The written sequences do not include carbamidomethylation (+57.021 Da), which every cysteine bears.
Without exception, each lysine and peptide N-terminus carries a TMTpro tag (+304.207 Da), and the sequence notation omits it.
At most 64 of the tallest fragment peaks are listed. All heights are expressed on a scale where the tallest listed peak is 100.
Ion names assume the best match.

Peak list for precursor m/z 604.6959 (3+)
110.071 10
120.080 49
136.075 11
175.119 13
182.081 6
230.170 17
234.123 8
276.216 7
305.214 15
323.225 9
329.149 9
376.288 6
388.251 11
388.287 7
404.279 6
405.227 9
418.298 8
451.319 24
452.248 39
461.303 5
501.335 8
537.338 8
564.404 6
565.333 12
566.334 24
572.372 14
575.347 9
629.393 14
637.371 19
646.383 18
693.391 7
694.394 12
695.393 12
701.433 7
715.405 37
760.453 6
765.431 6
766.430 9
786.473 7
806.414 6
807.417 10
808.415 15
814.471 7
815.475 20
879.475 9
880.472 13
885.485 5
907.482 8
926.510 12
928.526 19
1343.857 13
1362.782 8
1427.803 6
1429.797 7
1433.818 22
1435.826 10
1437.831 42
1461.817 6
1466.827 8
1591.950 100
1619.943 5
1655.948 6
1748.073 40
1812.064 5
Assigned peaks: y1 at 175.119, whole tag at 305.214, y3 at 405.227, b1 at 452.248, y8 at 928.526, b7-CH4SO at 1343.857, b9-H2O at 1619.943, p at 1812.064
Proposed sequence: M(ox)KPALLEVMR
Estimated confidence: 90%
Could also be: none in contention
Modified residues: oxidation on M1 | Chemical formula: C68[13C]14H144N16[15N]4O20S2 | Bonds covered: 4 of 9 | Protein match: Carbohydrate sulfotransferase 11 (Chst11, Q9JME2) | Observed mass: 1811.066 Da | Order not fixed by the main ion series: P3-E7, V8-M9

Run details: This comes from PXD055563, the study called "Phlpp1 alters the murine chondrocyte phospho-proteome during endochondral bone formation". Organism of origin: Mus musculus. The sample: material: chondrocytes; extract: total protein (unenriched); fraction: 05. The digestion used trypsin. For these measurements the instrument was Orbitrap Fusion Lumos.